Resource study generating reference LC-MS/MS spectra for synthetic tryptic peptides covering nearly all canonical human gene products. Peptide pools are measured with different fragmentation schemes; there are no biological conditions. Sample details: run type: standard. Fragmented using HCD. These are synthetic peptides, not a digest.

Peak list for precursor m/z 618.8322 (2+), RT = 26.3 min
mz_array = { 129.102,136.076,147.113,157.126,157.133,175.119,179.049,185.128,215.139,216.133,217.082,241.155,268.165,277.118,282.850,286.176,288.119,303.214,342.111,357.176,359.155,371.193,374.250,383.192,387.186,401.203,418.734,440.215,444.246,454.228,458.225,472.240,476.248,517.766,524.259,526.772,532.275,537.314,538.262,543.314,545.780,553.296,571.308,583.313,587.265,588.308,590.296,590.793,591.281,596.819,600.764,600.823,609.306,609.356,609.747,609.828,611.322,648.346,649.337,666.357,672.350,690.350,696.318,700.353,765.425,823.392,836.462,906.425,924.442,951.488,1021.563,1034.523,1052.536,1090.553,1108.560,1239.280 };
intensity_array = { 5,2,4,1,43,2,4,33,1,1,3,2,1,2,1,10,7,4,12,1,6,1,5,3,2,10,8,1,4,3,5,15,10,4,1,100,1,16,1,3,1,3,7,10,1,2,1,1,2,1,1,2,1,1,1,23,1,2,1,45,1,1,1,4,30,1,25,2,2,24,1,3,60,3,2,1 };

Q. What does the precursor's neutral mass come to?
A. Take the m/z, subtract 1.00728, multiply what remains by 2, and you get 1235.650 Da.

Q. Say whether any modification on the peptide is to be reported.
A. No, there is none to report.

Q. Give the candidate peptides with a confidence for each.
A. AITDAVEYARK (high, 99%)

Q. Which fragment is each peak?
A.
526.772  y9^2+
1052.536  y9
666.357  y5
157.133  a2
185.128  b2
765.425  y6
836.462  y7
951.488  y8
609.828  parent-18^2+
537.314  y4
472.240  b5
286.176  b3
583.313  y10^2+
476.248  y8^2+
401.203  b4
418.734  y7^2+
571.308  b6
288.119  internal-TDA
129.102  y1-18
374.250  y3
444.246  a5
700.353  b7
303.214  y2
517.766  y9-18^2+
147.113  y1
217.082  internal-TD
383.192  b4-18
454.228  b5-18
1034.523  y9-18
1090.553  b10
553.296  b6-18
543.314  a6
136.076  immonium Y
648.346  y5-18
387.186  internal-TDAV
545.780  b10^2+
268.165  b3-18
215.139  internal-IT

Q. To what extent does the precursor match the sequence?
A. m/z calculated: 618.8328. Resulting error: -0.9 ppm.

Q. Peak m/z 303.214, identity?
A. Ion: y2. m/z: 303.214. Corresponds to the last 2 residues (RK), charge 1+.

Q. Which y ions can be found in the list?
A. y1, y2, y3, y4, y5, y6, y7, y8, y9 and y10.

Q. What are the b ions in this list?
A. b2, b3, b4, b5, b6, b7 and b10.